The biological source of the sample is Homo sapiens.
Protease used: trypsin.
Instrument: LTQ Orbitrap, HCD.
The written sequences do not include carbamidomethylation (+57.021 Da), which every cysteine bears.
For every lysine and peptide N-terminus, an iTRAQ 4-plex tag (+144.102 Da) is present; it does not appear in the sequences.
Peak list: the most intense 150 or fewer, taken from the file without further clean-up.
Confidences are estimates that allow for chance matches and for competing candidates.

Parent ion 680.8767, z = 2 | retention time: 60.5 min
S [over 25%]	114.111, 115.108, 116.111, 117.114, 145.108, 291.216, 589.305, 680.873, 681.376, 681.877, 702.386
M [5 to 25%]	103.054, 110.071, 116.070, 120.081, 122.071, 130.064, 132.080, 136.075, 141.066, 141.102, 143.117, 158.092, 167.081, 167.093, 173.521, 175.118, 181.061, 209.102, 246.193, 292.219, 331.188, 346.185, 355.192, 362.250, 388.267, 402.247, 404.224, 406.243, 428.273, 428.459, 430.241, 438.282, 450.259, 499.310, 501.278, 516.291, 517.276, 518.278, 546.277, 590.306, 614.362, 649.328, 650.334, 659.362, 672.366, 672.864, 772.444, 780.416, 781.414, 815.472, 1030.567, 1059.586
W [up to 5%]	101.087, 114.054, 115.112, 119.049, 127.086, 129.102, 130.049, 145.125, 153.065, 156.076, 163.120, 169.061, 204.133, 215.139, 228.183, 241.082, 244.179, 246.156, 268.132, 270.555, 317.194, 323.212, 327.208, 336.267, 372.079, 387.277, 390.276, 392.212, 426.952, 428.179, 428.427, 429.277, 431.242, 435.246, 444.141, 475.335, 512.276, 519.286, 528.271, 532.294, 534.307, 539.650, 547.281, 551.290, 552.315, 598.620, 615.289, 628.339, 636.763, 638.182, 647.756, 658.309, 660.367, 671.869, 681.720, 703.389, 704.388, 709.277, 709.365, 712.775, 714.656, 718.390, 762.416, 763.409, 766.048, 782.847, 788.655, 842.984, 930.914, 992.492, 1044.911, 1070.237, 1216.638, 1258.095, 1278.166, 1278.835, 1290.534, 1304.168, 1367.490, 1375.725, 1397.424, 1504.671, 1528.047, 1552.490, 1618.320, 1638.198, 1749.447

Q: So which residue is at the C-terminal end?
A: Arginine, i.e. R.

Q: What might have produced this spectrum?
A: WSQLLANSAAR
Match confidence: secure, 99%

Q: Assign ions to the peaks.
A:
  114.111 tag reporter
  115.108 tag reporter
  115.112 tag reporter
  116.111 tag reporter
  117.114 tag reporter
  145.108 intact tag
  158.092 y1-NH3
  175.118 y1
  246.156 y2
  317.194 y3
  331.188 b1
  404.224 y4
  528.271 b3-H2O
  546.277 b3
  547.281 b3 M+1
  589.305 y6
  590.306 y6 M+1
  659.362 b4
  660.367 b4 M+1
  671.869 p-H2O(2+)
  672.366 p-NH3(2+)
  672.864 p-NH3(2+) M+1
  680.873 p(2+)
  681.376 p(2+) M+1
  681.877 p(2+) M+2
  702.386 y7
  703.389 y7 M+1
  772.444 b5
  815.472 y8
  1030.567 y10

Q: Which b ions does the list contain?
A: b1, b3, b4 and b5.